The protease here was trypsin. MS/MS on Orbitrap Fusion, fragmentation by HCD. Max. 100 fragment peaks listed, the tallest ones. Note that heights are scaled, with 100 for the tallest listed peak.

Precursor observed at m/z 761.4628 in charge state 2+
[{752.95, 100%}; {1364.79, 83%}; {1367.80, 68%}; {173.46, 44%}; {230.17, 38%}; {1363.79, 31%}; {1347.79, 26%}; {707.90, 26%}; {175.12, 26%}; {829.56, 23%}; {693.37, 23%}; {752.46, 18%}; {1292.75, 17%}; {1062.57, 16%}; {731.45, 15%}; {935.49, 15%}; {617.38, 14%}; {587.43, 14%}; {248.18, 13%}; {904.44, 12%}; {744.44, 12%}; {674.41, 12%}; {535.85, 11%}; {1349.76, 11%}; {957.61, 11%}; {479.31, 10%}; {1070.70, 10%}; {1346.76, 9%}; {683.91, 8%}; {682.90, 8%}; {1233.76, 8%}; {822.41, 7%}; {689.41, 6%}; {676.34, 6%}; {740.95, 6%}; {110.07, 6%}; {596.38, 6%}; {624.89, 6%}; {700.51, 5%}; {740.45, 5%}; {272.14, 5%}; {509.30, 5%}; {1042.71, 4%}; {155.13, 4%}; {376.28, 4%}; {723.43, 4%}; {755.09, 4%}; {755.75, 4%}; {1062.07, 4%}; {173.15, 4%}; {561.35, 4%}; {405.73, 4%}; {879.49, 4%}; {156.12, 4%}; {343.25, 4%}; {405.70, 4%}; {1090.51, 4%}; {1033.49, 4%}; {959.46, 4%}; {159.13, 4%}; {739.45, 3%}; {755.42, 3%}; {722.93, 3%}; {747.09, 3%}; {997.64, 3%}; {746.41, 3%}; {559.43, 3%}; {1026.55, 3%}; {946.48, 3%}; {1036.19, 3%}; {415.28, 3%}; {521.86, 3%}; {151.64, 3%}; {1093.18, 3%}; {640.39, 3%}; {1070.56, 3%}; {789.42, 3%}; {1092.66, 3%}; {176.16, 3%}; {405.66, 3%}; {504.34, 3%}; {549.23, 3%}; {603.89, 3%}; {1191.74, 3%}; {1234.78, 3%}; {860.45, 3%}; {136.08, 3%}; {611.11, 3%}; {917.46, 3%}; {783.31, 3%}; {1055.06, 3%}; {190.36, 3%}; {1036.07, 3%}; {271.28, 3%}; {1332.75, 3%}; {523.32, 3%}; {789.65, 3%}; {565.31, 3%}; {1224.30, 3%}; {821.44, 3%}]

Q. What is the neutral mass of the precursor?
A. (m/z − 1.00728) × 2 = 1520.911 Da.

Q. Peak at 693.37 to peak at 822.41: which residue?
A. The residue matching the gap of 129.04 is glutamate (E), residue mass 129.04.

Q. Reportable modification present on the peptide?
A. Yes. Present: a TMT 6/10/11-plex tag on the N-terminus and a TMT 6/10/11-plex tag on K1.

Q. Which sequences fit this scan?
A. [+229.1629]-K[+229.1629]LEQLYNR
P(correct): 99%

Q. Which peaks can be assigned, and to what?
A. 136.08 imm. Y, 175.12 y1, 230.17 intact tag, 272.14 y2-NH3, 479.31 b4²⁺, 535.85 b5²⁺, 559.43 a1, 565.31 y4, 587.43 b1, 617.38 b6²⁺, 674.41 b7²⁺, 676.34 y5-NH3, 693.37 y5, 700.51 b2, 752.46 p-H2O²⁺, 752.95 p-NH3²⁺, 822.41 y6, 829.56 b3, 935.49 y7, 957.61 b4, 1042.71 a5, 1070.70 b5, 1233.76 b6, 1347.79 b7
Likely co-fragmented peptide: [+229.1629]-SEETLDEGPPK[+229.1629]YTK[+229.1629] (3+), giving 376.28 y1, 640.39 y3, 789.42 b5, 904.44 b6, 997.64 y4, 1033.49 b7, 1090.51 b8, 1191.74 y6